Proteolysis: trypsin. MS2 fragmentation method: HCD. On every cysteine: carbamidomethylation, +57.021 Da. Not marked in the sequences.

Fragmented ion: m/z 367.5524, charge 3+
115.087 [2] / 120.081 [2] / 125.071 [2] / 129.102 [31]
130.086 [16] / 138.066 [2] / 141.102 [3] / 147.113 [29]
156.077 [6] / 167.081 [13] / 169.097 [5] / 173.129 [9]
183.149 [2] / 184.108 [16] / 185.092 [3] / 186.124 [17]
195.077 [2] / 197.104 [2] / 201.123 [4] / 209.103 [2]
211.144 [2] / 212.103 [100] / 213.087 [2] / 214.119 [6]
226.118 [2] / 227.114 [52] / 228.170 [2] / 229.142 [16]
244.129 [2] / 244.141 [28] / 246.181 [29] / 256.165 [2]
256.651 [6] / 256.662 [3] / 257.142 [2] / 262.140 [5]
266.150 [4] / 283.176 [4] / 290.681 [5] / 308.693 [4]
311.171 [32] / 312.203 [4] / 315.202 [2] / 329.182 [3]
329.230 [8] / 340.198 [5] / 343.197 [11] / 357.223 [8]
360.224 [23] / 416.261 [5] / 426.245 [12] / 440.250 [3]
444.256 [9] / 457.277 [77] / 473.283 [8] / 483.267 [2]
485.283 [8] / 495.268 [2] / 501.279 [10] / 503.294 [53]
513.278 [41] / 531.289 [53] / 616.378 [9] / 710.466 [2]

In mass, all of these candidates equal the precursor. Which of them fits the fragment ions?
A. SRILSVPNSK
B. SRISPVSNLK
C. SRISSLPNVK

Choice C (SRISSLPNVK).

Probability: 99%
Marked peaks: y1-H2O (129.10) | y1-NH3 (130.09) | y1 (147.11) | internal IS-CO (173.13) | internal LP-CO (183.15) | internal PN-CO (184.11) | internal IS (201.12) | internal LP (211.14) | internal PN (212.10) | b4-NH3^2+ (214.12) | b2-NH3 (227.11) | y2-H2O (228.17) | y4^2+ (229.14) | b2 (244.14) | y2 (246.18) | b5-H2O^2+ (257.14) | b5^2+ (266.15) | internal PNV (311.17) | a3 (329.23) | b3-NH3 (340.20) | y3-NH3 (343.20) | b3 (357.22) | y3 (360.22) | a4 (416.26) | b4-H2O (426.25) | y4-NH3 (440.25) | b4 (444.26) | y4 (457.28) | a5 (503.29) | b5-H2O (513.28) | b5 (531.29)